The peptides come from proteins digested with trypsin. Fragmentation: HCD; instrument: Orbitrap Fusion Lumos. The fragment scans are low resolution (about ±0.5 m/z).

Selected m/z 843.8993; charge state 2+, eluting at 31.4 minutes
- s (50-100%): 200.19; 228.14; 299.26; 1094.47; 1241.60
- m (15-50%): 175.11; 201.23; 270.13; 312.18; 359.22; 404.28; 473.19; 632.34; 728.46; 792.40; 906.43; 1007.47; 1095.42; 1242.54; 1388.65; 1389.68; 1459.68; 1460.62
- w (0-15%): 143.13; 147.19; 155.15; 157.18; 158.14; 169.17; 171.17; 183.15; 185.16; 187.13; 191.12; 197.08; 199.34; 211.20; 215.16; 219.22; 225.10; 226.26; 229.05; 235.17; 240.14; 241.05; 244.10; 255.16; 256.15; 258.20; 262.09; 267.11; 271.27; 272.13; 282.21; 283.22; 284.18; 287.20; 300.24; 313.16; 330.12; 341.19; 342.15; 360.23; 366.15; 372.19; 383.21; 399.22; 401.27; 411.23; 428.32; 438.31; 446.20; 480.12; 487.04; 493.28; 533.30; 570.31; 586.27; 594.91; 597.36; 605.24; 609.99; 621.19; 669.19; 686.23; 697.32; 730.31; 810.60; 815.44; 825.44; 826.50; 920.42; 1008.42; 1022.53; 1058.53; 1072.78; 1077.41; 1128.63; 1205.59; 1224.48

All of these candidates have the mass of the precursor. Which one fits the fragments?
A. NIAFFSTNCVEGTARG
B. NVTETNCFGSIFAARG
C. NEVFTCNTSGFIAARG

Option A, NIAFFSTNCVEGTARG. Count the b and y ions that match: 13 for A, 0 for B and 2 for C.

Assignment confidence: 98%
Peak assignments: {"404.28": "y4+", "792.40": "y8+", "906.43": "y9+", "1007.47": "y10+", "1094.47": "y11+", "1241.60": "y12+", "1388.65": "y13+", "1459.68": "y14+", "730.31": "y14++", "228.14": "b2+", "299.26": "b3+", "446.20": "b4+", "215.16": "y2-NH3+", "1224.48": "y12-NH3+", "211.20": "b2-NH3+", "282.21": "b3-NH3+", "428.32": "b4-H2O+", "200.19": "a2+", "1008.42": "y10+ iso1", "1095.42": "y11+ iso1", "1242.54": "y12+ iso1", "1389.68": "y13+ iso1", "1460.62": "y14+ iso1"}